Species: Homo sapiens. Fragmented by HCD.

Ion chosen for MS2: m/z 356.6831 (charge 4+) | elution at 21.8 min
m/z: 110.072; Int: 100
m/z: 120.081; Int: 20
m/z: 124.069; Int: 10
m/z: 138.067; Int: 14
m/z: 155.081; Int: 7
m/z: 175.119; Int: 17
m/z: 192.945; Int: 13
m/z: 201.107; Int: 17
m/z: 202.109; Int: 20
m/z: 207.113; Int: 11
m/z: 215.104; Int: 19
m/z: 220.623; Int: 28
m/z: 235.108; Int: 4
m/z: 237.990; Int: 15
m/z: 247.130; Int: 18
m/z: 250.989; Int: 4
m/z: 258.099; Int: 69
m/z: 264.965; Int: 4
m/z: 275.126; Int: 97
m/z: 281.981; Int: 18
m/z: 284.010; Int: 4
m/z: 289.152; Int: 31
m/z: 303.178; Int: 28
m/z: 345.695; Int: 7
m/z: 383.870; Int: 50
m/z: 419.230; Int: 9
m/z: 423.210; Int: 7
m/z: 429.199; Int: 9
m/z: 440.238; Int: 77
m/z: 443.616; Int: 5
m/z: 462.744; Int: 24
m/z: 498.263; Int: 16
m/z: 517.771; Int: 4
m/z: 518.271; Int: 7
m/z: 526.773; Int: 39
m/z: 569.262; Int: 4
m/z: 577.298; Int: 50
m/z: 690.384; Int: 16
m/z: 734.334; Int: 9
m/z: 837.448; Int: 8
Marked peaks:
175.119: y1 +R
303.178: y2 +Q
440.238: y3 +H
220.623: y3++
577.298: y4 +H
289.152: y4++
690.384: y5 +L
345.695: y5++
837.448: y6 +F
419.230: y6++
462.744: y7++ +S
498.263: y8++ +A
526.773: y9++ +G
383.870: y10+++ +P
275.126: b2 +HH
138.067: b2++
429.199: b4 +PG
215.104: b4++
734.334: b7 +ASF
423.210: y3-NH3
517.771: y9-H2O++
569.262: b6-H2O
247.130: a2
155.081: internal-PG
207.113: internal-SF-CO
235.108: internal-SF
110.072: imm. H
120.081: imm. F
Best match: HHPGASFLHHQR (confidence 99%)
Molecular formula: C63H90N24O15; Monoisotopic mass: 1422.7017 Da; Precursor mass error: +1.1 ppm; Explained intensity: 79%; Bond coverage: 10 of 11; Source protein: Low-density lipoprotein receptor class A domain-containing protein 4 (LDLRAD4, O15165); Position in protein: 261-272; Species: Homo sapiens; Order not shown by the fragments: none